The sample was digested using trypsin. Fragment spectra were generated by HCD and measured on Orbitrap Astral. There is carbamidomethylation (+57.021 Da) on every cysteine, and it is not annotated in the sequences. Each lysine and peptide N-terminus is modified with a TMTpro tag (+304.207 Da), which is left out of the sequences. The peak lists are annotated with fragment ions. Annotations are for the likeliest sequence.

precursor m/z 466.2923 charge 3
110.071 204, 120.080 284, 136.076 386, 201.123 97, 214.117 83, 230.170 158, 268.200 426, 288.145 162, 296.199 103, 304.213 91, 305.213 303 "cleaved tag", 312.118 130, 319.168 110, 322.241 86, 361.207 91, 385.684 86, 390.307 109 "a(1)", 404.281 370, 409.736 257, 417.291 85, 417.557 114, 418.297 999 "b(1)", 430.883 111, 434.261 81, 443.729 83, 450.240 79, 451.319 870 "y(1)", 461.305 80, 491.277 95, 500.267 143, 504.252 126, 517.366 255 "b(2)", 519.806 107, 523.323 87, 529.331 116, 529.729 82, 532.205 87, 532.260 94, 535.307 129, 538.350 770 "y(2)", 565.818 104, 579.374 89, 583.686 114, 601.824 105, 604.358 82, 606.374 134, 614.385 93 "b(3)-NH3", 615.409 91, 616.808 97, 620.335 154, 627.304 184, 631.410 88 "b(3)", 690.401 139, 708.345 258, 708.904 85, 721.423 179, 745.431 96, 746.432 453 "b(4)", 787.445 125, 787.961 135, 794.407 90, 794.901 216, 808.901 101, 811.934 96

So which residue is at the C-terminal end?
The residue is lysine (K).

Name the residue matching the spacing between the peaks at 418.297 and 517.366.
The separation is 99.069, consistent with valine (V) at residue mass 99.068.

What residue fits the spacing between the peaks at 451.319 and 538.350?
Observed 87.031, residue mass 87.032, matched to serine (S).

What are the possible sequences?
- LVNDLSK (prob. 0.98)

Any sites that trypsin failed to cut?
No missed cleavages.